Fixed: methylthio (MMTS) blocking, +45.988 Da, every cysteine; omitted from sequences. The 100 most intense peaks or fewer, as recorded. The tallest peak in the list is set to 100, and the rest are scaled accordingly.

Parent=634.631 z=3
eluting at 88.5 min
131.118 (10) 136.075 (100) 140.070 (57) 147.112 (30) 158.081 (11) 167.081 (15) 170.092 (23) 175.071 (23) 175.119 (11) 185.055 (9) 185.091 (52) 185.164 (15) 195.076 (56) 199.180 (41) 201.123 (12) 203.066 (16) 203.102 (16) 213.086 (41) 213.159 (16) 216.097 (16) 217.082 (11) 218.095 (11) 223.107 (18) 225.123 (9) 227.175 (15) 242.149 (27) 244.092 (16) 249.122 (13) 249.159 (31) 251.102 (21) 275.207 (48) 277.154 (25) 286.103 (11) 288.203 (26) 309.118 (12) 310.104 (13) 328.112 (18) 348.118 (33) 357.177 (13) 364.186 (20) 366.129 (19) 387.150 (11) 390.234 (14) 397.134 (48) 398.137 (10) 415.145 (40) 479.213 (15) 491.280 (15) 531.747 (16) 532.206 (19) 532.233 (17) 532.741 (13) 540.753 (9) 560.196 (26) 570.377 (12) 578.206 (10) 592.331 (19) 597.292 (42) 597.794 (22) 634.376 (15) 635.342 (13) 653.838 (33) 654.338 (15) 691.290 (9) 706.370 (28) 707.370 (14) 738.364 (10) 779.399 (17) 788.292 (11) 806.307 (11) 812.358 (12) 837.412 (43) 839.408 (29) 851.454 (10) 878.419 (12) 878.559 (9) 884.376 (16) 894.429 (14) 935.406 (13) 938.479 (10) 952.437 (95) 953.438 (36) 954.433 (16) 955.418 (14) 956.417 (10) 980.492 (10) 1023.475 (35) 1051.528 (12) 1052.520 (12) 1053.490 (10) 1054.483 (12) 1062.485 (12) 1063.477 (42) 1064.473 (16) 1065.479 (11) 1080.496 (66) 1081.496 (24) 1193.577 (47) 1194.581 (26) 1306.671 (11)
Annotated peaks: y(1) = 147.112; y(2) = 275.207; y(3) = 390.234; y(4) = 491.280; y(5) = 592.331; y(6) = 706.370; y(7) = 837.412; y(8) = 952.437; y(9) = 1080.496; y(9)²⁺ = 540.753; y(10) = 1193.577; y(10)²⁺ = 597.292; y(11) = 1306.671; y(11)²⁺ = 653.838; y(8)-NH3 = 935.406; y(9)-H2O = 1062.485; y(9)-NH3 = 1063.477; y(9)-H2O²⁺ = 531.747; y(9)-NH3²⁺ = 532.233; y(15)-NH3²⁺ = 878.419; b(2)-H2O = 213.086; b(3)-H2O = 328.112; b(4)-H2O = 415.145; b(5)-H2O = 578.206; b(6)-H2O = 691.290; a(2) = 203.102; internal DS-CO = 175.071; internal DS-H2O = 185.055; internal LL-CO = 199.180; internal DS = 203.066; internal NT = 216.097; internal TD = 217.082; internal SY-CO = 223.107; internal LL = 227.175; internal LQ = 242.149; internal QD = 244.092; internal YL-CO = 249.159; internal SY = 251.102; internal YL = 277.154; internal DSY-H2O = 348.118; internal LQD = 357.177; internal SYL = 364.186; internal DSY = 366.129; internal DSYL = 479.213; immonium Y = 136.075; y(10)²⁺ 13C = 597.794; y(11)²⁺ 13C = 654.338; y(6) 13C = 707.370; y(8) 13C = 953.438; y(8) 13C2 = 954.433; y(9)-NH3 13C = 1064.473; y(9)-NH3 13C2 = 1065.479; y(9) 13C = 1081.496; y(10) 13C = 1194.581
Matches:
1) ETDSYLLQDMNTTDKK, confident, 99%
Modifications: none; Matched intensity: 63%; Bond coverage: 11 of 15; From protein: Chitin synthase 3 (CHS3, P29465); Location: 104-119; Observed mass: 1900.871 Da; Residues whose order the peaks leave open: E1-Y5

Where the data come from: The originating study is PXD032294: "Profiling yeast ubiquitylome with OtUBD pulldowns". The sample under study is from Saccharomyces cerevisiae. Experimental condition: material: whole cell lysate, affinity pulldown eluate; medium: YPD; time: mid-exponential phase. Proteolysis: trypsin. Spectra from Q Exactive.